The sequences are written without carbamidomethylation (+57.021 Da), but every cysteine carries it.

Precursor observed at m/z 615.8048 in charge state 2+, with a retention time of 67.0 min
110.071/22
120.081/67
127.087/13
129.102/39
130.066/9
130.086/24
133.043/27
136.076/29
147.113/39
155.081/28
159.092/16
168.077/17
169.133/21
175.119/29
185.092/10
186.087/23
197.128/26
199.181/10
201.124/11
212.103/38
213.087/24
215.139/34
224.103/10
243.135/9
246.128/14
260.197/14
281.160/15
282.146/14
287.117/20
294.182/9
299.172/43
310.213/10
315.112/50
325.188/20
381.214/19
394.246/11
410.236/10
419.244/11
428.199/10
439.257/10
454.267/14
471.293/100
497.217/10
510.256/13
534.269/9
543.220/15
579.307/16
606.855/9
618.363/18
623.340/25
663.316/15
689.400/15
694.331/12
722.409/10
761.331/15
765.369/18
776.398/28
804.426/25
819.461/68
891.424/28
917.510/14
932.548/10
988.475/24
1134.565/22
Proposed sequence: ELPDLEDLMR
Posterior probability: 0.90
Alternatives: -
Chemical formula: C52H87N13O19S; Monoisotopic mass: 1229.5962 Da; Precursor mass error: -0.9 ppm; Bonds covered: 7 of 9; Taxon: Oryctolagus cuniculus; Order not shown by the fragments: E1-L2, L8-M9
Matched peaks: {"a2": 215.14, "y1": 175.12, "y7": 891.42, "y6": 776.40, "y8": 988.48, "y5": 663.32, "y3": 419.24, "y4": 534.27, "b2": 243.14}
Further peaks fit a co-eluting peptide: QGLLPVLESFK (2+, m/z 615.86): y1 147.11, b2 186.09, y2 294.18, b3 299.17, y3 381.21, y4 510.26, y5 623.34, y6 722.41, y7 819.46, y8 932.55

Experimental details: Sample: Oryctolagus cuniculus. Recorded for this sample: material: brain-derived extracellular vesicles. Protein cleavage by trypsin. Instrument used: Orbitrap Exploris 240.